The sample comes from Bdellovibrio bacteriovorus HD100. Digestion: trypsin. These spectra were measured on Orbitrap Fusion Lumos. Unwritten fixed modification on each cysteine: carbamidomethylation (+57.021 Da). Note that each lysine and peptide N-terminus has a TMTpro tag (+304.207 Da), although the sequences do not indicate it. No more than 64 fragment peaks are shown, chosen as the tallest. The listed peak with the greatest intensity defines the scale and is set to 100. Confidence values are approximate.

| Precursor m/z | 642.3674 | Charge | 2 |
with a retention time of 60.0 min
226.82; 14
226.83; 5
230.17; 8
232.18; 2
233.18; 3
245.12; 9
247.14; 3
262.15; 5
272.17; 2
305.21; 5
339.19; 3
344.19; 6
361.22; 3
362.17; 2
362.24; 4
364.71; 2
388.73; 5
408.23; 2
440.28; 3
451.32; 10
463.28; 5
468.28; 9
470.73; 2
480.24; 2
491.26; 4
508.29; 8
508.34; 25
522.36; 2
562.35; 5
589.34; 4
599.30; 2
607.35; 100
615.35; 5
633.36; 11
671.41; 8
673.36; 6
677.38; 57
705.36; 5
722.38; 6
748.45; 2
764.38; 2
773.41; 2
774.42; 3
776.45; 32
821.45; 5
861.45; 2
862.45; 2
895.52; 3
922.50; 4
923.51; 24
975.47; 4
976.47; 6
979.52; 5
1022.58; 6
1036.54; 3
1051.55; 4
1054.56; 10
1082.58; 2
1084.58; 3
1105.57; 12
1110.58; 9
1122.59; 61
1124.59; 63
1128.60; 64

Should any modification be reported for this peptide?
No, none.

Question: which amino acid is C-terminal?
Arginine (R).

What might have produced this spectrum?
GTVDVFVSR - 99%

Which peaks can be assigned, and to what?
y2-NH3 at 245.12, VF internal at 247.14, y2 at 262.15, intact tag at 305.21, y3-NH3 at 344.19, y3 at 361.22, DVF internal at 362.17, b1 at 362.24, b2 at 463.28, y4-NH3 at 491.26, y4 at 508.29, b3 at 562.35, y5-H2O at 589.34, y5 at 607.35, precursor-H2O²⁺ at 633.36, b4 at 677.38, y6-NH3 at 705.36, y6 at 722.38, a5 at 748.45, b5 at 776.45, y7 at 821.45, a6 at 895.52, y8 at 922.50, b6 at 923.51, b7 at 1022.58

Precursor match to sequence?
-0.3 ppm, based on a calculated m/z of 642.3676.

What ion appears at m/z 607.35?
m/z 607.35: y5, the last 5 residues (VFVSR), charge 1+.

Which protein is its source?
YicC family protein (Bd1567, Q6MMQ8), residues 59 to 67.